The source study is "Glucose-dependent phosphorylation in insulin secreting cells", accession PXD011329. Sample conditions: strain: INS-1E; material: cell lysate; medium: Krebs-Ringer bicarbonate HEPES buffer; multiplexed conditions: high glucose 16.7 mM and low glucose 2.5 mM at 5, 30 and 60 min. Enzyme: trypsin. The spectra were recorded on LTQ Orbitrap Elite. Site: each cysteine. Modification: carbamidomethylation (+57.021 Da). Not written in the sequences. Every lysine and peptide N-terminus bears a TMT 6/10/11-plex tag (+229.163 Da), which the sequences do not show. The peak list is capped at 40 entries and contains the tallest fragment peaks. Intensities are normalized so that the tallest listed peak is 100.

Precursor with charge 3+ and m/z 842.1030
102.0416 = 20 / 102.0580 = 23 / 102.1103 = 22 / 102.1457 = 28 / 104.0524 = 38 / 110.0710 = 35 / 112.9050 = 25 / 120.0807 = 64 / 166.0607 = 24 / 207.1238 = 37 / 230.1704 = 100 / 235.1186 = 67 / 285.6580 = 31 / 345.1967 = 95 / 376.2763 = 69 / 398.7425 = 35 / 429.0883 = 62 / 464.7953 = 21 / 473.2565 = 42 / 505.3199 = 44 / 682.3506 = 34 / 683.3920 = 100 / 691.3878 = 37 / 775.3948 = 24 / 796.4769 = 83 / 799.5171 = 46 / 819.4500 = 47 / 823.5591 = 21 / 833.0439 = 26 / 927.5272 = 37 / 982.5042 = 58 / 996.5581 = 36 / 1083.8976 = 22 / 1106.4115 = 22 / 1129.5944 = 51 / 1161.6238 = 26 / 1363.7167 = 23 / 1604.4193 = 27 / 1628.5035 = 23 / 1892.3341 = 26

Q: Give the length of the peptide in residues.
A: 18 residues in total.

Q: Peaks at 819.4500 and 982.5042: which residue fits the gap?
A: Spacing 163.0542 -> tyrosine (Y), residue mass 163.0633.

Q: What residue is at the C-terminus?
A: Lysine, i.e. K.

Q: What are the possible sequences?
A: N(+0.98)GAPIIMSFPHFYQADEK
Probability correct: 0.99

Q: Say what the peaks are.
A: 104.0524 = imm M; 110.0710 = imm H; 120.0807 = imm F; 207.1238 = int(PH-28); 230.1704 = whole tag; 235.1186 = int(PH); 345.1967 = b(1); 376.2763 = y(1); 473.2565 = b(3); 505.3199 = y(2); 682.3506 = y(9)^2; 683.3920 = b(5); 691.3878 = y(4); 796.4769 = b(6); 819.4500 = y(5); 927.5272 = b(7); 982.5042 = y(6); 996.5581 = b(8)-18; 1129.5944 = y(7); 1161.6238 = b(9)

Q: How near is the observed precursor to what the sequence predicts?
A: Calc. m/z 842.1031, error -0.1 ppm.

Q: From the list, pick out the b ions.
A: b1, b3, b5, b6, b7 and b9.

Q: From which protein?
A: Lysosome membrane protein 2 (Scarb2, P27615), residues 331 to 348.